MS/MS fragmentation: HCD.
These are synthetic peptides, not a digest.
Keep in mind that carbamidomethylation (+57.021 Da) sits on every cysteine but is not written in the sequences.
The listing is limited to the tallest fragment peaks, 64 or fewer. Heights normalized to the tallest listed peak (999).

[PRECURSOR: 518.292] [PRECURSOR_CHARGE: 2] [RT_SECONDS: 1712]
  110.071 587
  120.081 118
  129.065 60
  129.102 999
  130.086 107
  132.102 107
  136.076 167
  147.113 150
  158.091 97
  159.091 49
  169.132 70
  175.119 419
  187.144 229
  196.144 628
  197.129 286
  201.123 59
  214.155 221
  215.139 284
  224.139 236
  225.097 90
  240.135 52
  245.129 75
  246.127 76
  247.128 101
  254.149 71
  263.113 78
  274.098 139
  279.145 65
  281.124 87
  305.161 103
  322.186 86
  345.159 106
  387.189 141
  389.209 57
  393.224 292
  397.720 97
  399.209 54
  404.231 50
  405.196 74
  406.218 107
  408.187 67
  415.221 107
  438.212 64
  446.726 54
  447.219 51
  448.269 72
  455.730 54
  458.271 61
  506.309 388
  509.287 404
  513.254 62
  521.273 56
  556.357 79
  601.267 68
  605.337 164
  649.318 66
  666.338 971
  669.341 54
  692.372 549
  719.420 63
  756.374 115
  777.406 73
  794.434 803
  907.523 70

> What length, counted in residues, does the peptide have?
8 residues in total.

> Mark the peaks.
- y1 +R, 175.119
- y2 +F, 322.186
- y3 +A, 393.224
- y4 +L, 506.309
- y5 +C, 666.338
- y6 +K, 794.434
- y6(2+), 397.720
- y7 +L, 907.523
- y1-NH3, 158.091
- y2-NH3, 305.161
- y5-NH3, 649.318
- y6-NH3, 777.406
- y6-NH3(2+), 389.209
- b2-H2O, 224.139
- b4-NH3, 513.254
- a2, 214.155
- prec-H2O(2+), 509.287
- internal CLA, 345.159
- imm. F, 120.081

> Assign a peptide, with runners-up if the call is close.
QLKCLAFR
Reliability: 99%

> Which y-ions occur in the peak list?
y1, y2, y3, y4, y5, y6 and y7.